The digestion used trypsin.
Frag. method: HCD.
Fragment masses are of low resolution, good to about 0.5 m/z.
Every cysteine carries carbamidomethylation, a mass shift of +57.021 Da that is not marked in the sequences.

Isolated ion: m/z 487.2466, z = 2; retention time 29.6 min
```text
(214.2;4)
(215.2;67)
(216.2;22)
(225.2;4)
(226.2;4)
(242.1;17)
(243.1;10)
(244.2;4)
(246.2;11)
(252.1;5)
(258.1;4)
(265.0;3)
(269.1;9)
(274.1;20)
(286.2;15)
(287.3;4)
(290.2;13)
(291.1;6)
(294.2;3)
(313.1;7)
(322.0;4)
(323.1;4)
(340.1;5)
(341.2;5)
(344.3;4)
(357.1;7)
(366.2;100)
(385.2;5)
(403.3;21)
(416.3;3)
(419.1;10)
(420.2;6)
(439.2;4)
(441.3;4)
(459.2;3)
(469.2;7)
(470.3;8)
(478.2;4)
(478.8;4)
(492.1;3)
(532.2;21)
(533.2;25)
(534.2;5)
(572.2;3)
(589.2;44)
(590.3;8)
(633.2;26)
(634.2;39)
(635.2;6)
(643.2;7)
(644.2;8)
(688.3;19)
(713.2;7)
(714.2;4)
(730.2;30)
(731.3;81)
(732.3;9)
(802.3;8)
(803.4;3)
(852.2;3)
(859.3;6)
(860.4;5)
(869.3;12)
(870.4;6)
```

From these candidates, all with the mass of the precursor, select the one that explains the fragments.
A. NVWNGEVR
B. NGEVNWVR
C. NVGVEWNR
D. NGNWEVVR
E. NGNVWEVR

E: NGNVWEVR. Matches among the b and y ions: 5 for A, 4 for B, 2 for C, 7 for D and 9 for E.

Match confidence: almost certain
Explained peaks:
y2	274.1
y3	403.3
y4	589.2
y5	688.3
y6	802.3
y7	859.3
b3	286.2
b3-NH3	269.1
a3	258.1
y4 13C	590.3
y6 13C	803.4